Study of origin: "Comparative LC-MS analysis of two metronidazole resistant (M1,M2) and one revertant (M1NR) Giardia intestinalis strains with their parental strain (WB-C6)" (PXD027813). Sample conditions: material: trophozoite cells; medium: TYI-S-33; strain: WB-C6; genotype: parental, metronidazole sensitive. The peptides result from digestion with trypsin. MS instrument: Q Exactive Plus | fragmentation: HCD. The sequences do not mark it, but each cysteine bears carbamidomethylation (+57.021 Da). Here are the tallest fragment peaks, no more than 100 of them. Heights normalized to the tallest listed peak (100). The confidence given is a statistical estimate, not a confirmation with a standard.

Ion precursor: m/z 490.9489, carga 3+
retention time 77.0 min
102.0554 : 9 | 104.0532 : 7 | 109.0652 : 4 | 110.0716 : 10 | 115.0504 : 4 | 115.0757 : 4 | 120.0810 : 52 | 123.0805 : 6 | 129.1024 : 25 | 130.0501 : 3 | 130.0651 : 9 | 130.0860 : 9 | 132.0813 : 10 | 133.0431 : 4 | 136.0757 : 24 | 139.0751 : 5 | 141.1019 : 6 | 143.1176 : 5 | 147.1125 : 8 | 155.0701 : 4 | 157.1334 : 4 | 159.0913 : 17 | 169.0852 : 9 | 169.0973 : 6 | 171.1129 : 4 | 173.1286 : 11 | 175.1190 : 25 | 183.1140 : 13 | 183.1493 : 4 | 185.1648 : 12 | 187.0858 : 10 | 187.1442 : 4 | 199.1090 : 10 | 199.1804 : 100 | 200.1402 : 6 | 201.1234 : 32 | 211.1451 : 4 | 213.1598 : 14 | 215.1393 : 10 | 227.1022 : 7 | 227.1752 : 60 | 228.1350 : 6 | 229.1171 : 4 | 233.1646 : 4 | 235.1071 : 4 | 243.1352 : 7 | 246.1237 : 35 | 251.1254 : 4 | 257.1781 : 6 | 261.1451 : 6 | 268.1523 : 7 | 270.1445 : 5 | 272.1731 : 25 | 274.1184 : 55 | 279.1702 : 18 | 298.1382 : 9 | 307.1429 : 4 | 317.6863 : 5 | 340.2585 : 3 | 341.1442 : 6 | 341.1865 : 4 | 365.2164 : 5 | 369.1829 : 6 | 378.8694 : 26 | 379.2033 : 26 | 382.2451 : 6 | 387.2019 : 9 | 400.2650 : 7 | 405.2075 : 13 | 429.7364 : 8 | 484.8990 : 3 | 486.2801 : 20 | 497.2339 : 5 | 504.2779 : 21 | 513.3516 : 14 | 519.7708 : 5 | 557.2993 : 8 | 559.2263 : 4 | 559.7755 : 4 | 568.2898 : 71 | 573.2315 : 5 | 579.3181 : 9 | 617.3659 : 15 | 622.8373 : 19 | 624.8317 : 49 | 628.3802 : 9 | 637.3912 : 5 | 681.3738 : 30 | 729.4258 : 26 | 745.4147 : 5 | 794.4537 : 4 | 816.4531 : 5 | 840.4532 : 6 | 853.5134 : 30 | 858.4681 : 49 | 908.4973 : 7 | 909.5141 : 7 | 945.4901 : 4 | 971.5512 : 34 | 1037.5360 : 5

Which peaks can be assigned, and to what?
175.1190 (y1); 272.1731 (y2); 400.2650 (y3); 513.3516 (y4); 257.1781 (y4++); 628.3802 (y5); 729.4258 (y6); 365.2164 (y6++); 858.4681 (y7); 429.7364 (y7++); 971.5512 (y8); 486.2801 (y8++); 579.3181 (y9++); 622.8373 (y10++); 227.1752 (b2); 840.4532 (y7-H2O); 199.1804 (a2); 387.2019 (internal LSW); 102.0554 (imm E); 159.0913 (imm W)

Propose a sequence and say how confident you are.
LLSWIETDLKPR 99%

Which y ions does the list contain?
y1, y2, y3, y4, y5, y6, y7, y8, y9 and y10.

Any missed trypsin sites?
No.

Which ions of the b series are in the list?
b2.

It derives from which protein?
Uncharacterized protein (GL50803_0013651, A0A644EZ44, Giardia intestinalis), residues 7 to 18.